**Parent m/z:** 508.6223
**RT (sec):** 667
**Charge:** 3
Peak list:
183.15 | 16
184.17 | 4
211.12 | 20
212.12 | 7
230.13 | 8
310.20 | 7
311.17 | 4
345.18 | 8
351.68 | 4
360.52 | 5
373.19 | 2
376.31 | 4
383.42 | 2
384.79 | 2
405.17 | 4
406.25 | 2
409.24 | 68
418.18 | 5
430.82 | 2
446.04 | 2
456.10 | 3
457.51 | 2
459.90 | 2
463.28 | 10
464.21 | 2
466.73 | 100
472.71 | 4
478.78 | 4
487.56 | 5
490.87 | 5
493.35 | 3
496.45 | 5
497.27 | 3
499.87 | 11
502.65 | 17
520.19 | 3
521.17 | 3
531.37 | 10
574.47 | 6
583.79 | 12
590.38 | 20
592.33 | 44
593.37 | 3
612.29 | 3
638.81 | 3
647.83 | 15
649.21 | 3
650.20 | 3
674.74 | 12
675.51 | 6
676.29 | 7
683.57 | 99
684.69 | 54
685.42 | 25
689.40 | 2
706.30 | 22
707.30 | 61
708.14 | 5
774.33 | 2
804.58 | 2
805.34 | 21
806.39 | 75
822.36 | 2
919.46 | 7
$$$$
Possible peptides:
1. [TMT6plex]-DK[TMT6plex]DDESK[TMT6plex]	0.99
Chemical formula: C56[13C]12H113N12[15N]3O23
Calculated mass: 1522.8447 Da
Error: +0.2 ppm
Intensity explained: 45%
Backbone bonds with an ion: 6 of 6
From protein: SWI/SNF-related matrix-associated actin-dependent regulator of chromatin subfamily A member 4 (SMARCA4, P51532)
Protein positions: 1432-1438
Taxon: Homo sapiens
Ions assigned: 376.31 y_1, 463.28 y_2, 592.33 y_3, 707.30 y_4, 822.36 y_5, 590.38 y_6^2+, 345.18 b_1, 409.24 b_3^2+, 466.73 b_4^2+, 531.37 b_5^2+, 805.34 y_5-NH3, 685.42 b_2-NH3, 502.65 parent-H2O^3+, 464.21 y_2 iso1, 593.37 y_3 iso1, 708.14 y_4 iso1

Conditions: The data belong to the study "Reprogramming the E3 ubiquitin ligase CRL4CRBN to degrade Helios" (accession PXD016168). The sample under study is from Homo sapiens. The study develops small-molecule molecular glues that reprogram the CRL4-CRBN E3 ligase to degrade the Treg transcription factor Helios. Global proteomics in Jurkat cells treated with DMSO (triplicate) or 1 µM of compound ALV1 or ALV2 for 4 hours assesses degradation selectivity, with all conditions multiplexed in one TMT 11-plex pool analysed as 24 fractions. Experimental condition: run type: fraction series; strain: Jurkat; material: cells; health: T-cell acute lymphoblastic leukemia cell line; time: 4 hours; tmt channels: vehicle (DMSO) x3, ALV1 1 µM, ALV2 1 µM; fraction: 2. Protease: trypsin. Note that the data were acquired on Orbitrap Fusion Lumos with CID fragmentation. The fragment scans are low resolution (about ±0.5 m/z).